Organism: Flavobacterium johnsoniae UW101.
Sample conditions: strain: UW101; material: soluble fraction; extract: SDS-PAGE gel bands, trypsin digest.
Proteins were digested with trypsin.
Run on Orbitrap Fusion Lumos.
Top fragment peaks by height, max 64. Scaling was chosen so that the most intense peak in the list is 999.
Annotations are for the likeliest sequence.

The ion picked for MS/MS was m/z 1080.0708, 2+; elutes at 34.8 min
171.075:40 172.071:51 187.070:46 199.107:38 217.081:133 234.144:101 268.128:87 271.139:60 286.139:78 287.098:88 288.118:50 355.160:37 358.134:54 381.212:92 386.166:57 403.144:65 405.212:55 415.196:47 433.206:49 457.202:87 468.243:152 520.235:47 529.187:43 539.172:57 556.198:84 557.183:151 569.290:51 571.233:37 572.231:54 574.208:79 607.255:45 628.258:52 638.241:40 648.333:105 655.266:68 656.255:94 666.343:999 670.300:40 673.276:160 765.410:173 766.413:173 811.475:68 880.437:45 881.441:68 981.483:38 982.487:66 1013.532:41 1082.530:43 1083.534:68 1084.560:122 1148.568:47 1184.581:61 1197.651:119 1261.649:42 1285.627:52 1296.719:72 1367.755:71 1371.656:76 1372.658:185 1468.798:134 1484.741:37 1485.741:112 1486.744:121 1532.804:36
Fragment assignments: y12-CH4SO at 1197.651, y13-CH4SO at 1296.719, y14-CH4SO at 1367.755, y8-CH4SO at 811.475, y11 at 1148.568, y12 at 1261.649, y10-CH4SO at 1013.532, y15 at 1532.804
Likeliest peptide: AKEANITAVIASDQAVIAM[Oxidation]AR
Reliability: 60%
Other contenders: none
Probable co-eluting peptide: TDADGNVISTTTTDVPTSFSK (2+, m/z 1079.01): b2 at 217.081, y2 at 234.144, b3 at 288.118, y3 at 381.212, b4 at 403.144, y4 at 468.243, y5 at 569.290, b6 at 574.208, y6 at 666.343, b7 at 673.276, y7 at 765.410, y8 at 880.437, y9 at 981.483, y10 at 1082.530, y13 at 1371.656, y14 at 1484.741